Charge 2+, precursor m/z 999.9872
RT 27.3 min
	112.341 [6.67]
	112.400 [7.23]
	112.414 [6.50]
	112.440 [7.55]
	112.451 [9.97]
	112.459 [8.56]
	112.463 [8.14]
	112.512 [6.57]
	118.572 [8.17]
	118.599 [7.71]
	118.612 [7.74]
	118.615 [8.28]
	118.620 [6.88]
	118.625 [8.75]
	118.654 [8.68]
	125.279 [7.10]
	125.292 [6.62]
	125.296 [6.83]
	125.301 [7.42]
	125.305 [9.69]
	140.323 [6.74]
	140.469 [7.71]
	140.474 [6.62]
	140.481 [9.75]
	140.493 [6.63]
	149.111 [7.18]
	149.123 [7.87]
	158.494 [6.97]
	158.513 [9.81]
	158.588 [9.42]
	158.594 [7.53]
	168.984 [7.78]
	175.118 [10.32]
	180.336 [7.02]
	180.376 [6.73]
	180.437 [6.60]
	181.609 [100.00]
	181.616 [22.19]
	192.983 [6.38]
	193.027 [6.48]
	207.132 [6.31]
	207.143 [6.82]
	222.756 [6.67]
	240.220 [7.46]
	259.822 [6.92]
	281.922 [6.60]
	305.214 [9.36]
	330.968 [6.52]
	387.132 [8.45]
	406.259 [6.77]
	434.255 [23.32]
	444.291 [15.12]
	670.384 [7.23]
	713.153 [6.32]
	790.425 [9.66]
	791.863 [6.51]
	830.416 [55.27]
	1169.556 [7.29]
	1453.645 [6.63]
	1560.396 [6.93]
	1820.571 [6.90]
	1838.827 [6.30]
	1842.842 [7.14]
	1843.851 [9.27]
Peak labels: [(175.12, "y1"), (305.21, "intact tag"), (387.13, "internal-C[Carbamidomethyl]PE"), (406.26, "a1"), (434.26, "b1"), (444.29, "y4"), (670.38, "y6"), (790.43, "b4"), (830.42, "y7"), (1169.56, "b7")]
Suggested sequence: [TMTpro]-ELENYTDC[Carbamidomethyl]PELVGR
Assignment confidence: 90%
Molecular formula: C79[13C]7H136N20[15N]2O30S
Theoretical neutral mass: 1997.9689 Da
Matched intensity: 23%
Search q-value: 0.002
From protein: Guanine nucleotide exchange factor DBS (MCF2L, O15068)
Species: Homo sapiens
Measured neutral mass: 1997.960 Da
Stretches of unproven order: L2-N4, Y5-D7, P9-E10, L11-G13

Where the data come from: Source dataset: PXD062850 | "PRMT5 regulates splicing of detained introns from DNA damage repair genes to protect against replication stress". The sample was taken from Homo sapiens. Sample details: material: Merkel cell carcinoma cells. The enzyme used for digestion was trypsin. Spectra from Orbitrap Eclipse, fragmentation method HCD.